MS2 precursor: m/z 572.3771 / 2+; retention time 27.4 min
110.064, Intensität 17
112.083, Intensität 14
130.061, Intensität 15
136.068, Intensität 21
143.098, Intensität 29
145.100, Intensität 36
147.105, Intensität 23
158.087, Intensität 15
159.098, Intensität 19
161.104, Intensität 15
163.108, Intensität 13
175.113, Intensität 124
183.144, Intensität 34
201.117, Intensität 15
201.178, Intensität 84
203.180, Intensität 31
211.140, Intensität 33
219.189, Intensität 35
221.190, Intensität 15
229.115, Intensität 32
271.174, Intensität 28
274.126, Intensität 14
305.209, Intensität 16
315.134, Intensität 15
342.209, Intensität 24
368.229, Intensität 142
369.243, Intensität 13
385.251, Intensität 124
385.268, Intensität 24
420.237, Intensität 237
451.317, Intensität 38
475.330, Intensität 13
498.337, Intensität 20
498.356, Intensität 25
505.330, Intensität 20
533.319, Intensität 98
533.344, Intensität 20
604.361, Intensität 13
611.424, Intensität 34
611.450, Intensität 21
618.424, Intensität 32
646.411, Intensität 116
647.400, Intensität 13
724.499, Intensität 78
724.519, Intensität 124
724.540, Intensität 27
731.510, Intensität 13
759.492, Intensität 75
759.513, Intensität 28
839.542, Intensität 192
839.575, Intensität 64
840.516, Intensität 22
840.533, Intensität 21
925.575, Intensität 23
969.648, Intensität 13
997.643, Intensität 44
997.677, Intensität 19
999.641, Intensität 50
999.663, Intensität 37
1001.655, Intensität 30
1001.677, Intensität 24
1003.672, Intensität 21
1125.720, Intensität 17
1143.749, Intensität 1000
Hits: {"[+304.2054]-DLLIPLR": "very strong, 99%"}
Precursor error: +5.8 ppm
Matched intensity: 28%
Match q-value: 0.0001
Order taken from the database: P5-L6
Peaks accounted for: y2-NH3 271.174 | tag ion 305.209 | y3-NH3 368.229 | y3 385.251 | b1 420.237 | y4 498.337 | a2 505.330 | b2 533.319 | y5 611.424 | a3 618.424 | b3 646.411 | y6 724.499 | b4 759.492 | b6 969.648

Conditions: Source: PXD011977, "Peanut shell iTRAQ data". The sample was prepared from Arachis hypogaea. The sample: run type: fraction series; material: shell; extract: high-pH reversed-phase peptide fraction; itraq channels: mixed treatment conditions. The peptides come from proteins digested with trypsin. Which instrument? TripleTOF 5600.